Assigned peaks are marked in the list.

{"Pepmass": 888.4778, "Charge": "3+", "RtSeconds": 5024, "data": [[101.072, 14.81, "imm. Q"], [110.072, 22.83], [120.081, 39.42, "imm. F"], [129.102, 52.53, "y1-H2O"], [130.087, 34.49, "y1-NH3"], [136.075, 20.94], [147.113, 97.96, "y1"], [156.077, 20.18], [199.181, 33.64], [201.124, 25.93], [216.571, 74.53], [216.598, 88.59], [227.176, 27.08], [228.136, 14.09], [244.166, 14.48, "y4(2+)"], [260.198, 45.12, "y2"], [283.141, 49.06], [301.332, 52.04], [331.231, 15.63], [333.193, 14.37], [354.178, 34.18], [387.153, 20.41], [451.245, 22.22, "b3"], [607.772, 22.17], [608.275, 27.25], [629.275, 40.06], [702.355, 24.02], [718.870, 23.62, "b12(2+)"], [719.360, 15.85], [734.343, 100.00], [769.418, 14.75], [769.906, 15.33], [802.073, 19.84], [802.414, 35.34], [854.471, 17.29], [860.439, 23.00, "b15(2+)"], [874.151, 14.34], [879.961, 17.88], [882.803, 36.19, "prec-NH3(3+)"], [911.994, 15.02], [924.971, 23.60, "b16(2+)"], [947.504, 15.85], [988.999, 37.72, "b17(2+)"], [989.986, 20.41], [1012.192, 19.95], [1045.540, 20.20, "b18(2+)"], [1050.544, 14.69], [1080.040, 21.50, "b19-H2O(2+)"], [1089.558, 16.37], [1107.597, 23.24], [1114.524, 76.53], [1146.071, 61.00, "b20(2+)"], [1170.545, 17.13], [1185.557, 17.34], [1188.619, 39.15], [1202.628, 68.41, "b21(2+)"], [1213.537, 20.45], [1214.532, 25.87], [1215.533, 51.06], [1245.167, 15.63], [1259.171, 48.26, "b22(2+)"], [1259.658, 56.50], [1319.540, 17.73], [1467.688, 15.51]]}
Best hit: FFRPENTTVSTRPSVEQLSNLIK
Confidence: fairly confident, 90%
Competing matches: n/a
Modified residues: none
Share of listed intensity explained: 34%
Backbone bonds with an ion: 10 of 22
Taxon: Mus musculus

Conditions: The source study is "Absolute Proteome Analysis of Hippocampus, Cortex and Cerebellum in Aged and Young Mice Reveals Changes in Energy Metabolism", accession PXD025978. The sample comes from Mus musculus. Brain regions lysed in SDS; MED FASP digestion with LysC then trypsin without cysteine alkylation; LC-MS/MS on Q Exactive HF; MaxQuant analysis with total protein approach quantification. Experimental condition: strain: C57BL/10J; extract: SDS lysate, MED FASP LysC and trypsin digest. Digestion: trypsin. Recorded with HCD fragmentation (instrument: Q Exactive HF).